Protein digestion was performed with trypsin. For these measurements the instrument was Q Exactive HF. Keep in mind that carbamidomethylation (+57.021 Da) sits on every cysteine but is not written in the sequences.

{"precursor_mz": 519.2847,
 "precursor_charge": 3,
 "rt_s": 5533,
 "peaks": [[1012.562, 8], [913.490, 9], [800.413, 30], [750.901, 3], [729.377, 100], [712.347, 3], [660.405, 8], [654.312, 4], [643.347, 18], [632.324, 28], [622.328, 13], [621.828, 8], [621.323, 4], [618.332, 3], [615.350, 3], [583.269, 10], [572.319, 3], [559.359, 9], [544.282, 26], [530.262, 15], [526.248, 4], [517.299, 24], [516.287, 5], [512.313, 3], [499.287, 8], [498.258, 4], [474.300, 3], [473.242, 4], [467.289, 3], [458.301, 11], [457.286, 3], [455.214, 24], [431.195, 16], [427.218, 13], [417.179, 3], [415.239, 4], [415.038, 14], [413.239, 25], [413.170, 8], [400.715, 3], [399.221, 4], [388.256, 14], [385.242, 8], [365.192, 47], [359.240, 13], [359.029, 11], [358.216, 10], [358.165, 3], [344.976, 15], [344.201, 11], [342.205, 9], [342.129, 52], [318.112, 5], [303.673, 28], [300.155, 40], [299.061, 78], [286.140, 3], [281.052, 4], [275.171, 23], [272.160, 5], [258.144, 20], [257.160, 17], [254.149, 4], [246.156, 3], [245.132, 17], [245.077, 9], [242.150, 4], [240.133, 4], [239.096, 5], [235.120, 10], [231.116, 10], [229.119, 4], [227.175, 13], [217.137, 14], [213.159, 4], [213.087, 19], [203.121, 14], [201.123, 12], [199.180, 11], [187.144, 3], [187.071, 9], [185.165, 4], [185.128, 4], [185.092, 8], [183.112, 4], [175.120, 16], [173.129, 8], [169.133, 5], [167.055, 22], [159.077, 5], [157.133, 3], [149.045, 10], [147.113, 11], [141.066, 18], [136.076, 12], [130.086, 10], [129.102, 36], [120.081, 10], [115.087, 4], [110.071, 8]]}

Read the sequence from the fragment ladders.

The uncharged mass of the precursor at m/z 519.2847 (3+) is 1554.832 Da.

Stepping through the y ions from the C-terminus, beginning from water plus a proton (19.018):
y1 147.113: +128.095 = K
y2 275.171: +128.058 = Q
y3 388.256: +113.085 = L/I
y4 517.299: +129.043 = E
y5 632.324: +115.025 = D
y6 729.377: +97.053 = P
y7 800.413: +71.036 = A
y8 913.490: +113.077 = L/I
y9 1012.562: +99.072 = V
The whole peptide (MH+) lies 543.28 above the last y ion, matching unidentified residues

b series | from N-terminus | start H+ (1.007):
b ion 187.071: +186.064 = a mass that would fit W, or A + D, or E + G
b ion 300.155: +113.084 = L/I
b ion 413.239: +113.084 = L/I
b ion 544.282: +131.043 = M
b ion 643.347: +99.065 = V

Combined: (186.064 Da)LLMVLAPDELQK. These steps give only the mass of each gap. Mass does not tell L from I, so L stands for either.

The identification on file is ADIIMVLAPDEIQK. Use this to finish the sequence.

AD accounts for the 186.064 gap (calc. 186.064).
Peptide mass: 1554.833 Da (calculated).

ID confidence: 99%
What each peak is: y(1)-H2O+ (129.10) | y(1)-NH3+ (130.09) | y(1)+ (147.11) | a(2)+ (159.08) | b(2)+ (187.07) | y(2)-H2O+ (257.16) | y(2)-NH3+ (258.14) | a(3)+ (272.16) | y(2)+ (275.17) | b(3)+ (300.16) | PDE internal (342.13) | DII internal (342.21) | IMV internal (344.20) | IIM internal (358.22) | y(6)++ (365.19) | a(4)+ (385.24) | y(3)+ (388.26) | b(4)+ (413.24) | MVLA internal (415.24) | PDEI internal (455.21) | IIMV internal (457.29) | DIIM internal (473.24) | y(4)-H2O+ (499.29) | a(5)+ (516.29) | y(4)+ (517.30) | b(5)+ (544.28) | PDEIQ internal (583.27) | a(6)+ (615.35) | y(5)+ (632.32) | b(6)+ (643.35) | y(6)-NH3+ (712.35) | y(6)+ (729.38) | y(7)+ (800.41) | y(8)+ (913.49) | y(9)+ (1012.56)